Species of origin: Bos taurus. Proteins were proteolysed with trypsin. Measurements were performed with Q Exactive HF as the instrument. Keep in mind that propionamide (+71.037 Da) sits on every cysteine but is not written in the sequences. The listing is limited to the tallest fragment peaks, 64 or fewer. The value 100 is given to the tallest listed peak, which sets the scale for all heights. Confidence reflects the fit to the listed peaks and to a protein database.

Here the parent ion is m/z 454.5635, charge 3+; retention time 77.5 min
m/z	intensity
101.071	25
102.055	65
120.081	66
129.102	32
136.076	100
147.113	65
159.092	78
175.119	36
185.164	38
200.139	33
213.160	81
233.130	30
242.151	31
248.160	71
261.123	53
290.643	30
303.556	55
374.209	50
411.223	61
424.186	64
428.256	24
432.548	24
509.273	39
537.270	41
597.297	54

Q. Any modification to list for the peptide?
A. Modifications to report: none.

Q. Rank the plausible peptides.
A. YPYIVEWYTK
Assignment confidence: very high, 99%

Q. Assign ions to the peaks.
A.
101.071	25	n/a
102.055	65	immonium E
120.081	66	n/a
129.102	32	y1-H2O
136.076	100	immonium Y
147.113	65	y1
159.092	78	immonium W
175.119	36	n/a
185.164	38	int. IV-CO
200.139	33	n/a
213.160	81	int. IV
233.130	30	a2
242.151	31	n/a
248.160	71	y2
261.123	53	b2
290.643	30	y4-NH3 2+
303.556	55	n/a
374.209	50	int. PYI
411.223	61	y3
424.186	64	b3
428.256	24	n/a
432.548	24	n/a
509.273	39	a4
537.270	41	b4
597.297	54	y4

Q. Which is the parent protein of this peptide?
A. 5'-nucleotidase (LOC534181, A0A3Q1MUV7), residues 172 to 181; the same sequence is also encoded elsewhere (other genes: 1).

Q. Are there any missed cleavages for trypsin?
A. The peptide contains none.